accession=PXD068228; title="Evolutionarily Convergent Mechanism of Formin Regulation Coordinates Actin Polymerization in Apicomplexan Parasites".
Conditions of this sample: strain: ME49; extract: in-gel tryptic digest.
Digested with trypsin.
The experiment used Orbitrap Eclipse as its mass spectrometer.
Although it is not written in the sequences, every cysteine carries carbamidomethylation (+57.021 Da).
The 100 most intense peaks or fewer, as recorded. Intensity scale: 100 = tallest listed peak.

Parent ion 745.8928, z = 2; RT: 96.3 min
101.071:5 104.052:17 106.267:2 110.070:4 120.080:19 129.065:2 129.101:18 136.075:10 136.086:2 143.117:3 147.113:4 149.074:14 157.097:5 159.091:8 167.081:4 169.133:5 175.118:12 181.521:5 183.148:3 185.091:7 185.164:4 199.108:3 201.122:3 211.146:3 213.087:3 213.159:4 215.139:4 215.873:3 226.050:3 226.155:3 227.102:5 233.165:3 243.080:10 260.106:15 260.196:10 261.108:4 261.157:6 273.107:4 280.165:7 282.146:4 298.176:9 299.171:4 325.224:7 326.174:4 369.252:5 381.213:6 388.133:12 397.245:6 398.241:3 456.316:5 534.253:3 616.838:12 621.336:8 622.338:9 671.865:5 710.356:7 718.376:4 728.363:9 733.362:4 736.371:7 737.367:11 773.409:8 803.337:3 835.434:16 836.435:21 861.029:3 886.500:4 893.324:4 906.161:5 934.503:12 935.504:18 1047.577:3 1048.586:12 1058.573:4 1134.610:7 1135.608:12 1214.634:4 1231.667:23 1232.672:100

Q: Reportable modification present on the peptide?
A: None.

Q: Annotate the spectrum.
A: 175.118 (y1); 621.336 (y5); 736.371 (y6); 835.434 (y7); 934.503 (y8); 1047.577 (y9); 1134.610 (y10); 1231.667 (y11); 260.106 (b2); 1214.634 (y11-NH3); 671.865 (y12-NH3++); 243.080 (b2-NH3); 737.367 (precursor-NH3++); 280.165 (int(PSL-H2O)); 298.176 (int(PSL)); 397.245 (int(PSLV)); 101.071 (imm. Q); 104.052 (imm. M); 120.080 (imm. F); 261.108 (b2 13C)

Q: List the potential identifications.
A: MQPSLVVDAFLDR, 90%

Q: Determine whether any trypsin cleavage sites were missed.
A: No missed sites.

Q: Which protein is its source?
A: HEAT repeat-containing protein 1 (TGME49_311030, A0A125YY44), residues 929 to 941.

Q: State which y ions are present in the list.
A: y1, y5, y6, y7, y8, y9, y10 and y11.